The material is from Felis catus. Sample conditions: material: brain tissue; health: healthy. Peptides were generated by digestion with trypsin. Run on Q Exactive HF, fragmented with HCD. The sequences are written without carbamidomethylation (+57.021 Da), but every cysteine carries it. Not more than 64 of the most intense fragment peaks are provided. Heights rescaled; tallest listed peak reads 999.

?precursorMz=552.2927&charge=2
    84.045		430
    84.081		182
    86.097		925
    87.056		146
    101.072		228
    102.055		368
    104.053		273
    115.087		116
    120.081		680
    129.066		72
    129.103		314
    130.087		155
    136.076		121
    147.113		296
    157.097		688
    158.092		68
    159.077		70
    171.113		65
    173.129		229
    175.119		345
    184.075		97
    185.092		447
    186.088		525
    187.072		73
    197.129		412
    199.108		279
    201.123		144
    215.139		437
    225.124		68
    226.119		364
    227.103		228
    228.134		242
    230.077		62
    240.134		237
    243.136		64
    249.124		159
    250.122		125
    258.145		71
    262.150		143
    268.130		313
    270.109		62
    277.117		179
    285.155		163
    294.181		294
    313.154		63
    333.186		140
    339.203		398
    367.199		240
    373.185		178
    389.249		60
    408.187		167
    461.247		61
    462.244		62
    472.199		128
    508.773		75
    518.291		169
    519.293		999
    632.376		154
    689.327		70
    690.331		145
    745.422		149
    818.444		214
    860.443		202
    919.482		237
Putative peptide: SPTGEIPQFK
ID confidence: almost certain
Molecular formula: C50H78N12O16; Calculated monoisotopic mass: 1102.5659 Da; Mass error: +4.5 ppm; Share of listed intensity explained: 52%; Bonds covered: 7 of 9; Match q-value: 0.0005; Species: Felis catus; Residues whose order the peaks leave open: G4-E5, P7-Q8
What each peak is:
m/z 84.045: imm(E-H2O)
m/z 84.081: imm(K-NH3)
m/z 86.097: imm(L/I)
m/z 101.072: imm(Q)
m/z 102.055: imm(E)
m/z 120.081: imm(F)
m/z 129.103: y(1)-H2O
m/z 130.087: y(1)-NH3
m/z 147.113: y(1)
m/z 157.097: a(2)
m/z 185.092: b(2)
m/z 258.145: a(3)
m/z 268.130: b(3)-H2O
m/z 294.181: y(2)
m/z 339.203: int(IPQ)
m/z 373.185: int(PQF)
m/z 472.199: b(5)
m/z 508.773: y(9)++
m/z 519.293: y(4)
m/z 632.376: y(5)
m/z 818.444: y(7)
m/z 919.482: y(8)